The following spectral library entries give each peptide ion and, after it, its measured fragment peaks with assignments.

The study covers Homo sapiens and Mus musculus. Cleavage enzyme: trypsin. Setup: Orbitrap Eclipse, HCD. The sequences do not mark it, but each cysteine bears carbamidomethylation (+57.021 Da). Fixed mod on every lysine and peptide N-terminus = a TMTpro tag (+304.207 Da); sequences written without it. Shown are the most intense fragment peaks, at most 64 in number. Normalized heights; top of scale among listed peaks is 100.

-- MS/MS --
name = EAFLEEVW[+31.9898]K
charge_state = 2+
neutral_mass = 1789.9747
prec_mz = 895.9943
181.476	100
434.257	44 "b1"
652.363	42 "b3"
505.295	36 "b2"
451.320	32 "y1"
305.215	29 "whole tag"
1023.532	25 "b6"
233.180	19
765.447	19 "b4"
230.170	19
418.299	17
120.081	16 "Imm-F"
136.076	16
669.389	15 "y2"
624.368	14 "a3"
175.119	13
646.385	12
388.288	10
406.263	10 "a1"
477.299	9 "a2"
768.458	9 "y3"
1122.602	7 "b7"
212.103	7
546.358	7
197.128	6
228.134	6
213.087	6
681.356	6
1026.541	6 "y5"
737.451	5 "a4"
232.177	5
179.170	5
243.134	5 "int LE"
1629.841	5
181.483	5
508.341	5
1139.625	5 "y6"
995.535	5 "a6"
390.304	5
235.108	4
532.339	4
904.527	4
171.113	4
138.055	4
1357.720	4
217.082	4
903.519	4
219.113	4 "int AF"
201.123	4
1286.698	3 "y7"
550.316	3
294.144	3
259.093	3 "int EE"
348.156	3
745.455	3
1611.831	3
548.835	3
174.055	3
159.092	3 "Imm-W"
227.103	3
463.233	3
159.076	3
775.882	3
297.155	3
Certainty: 90%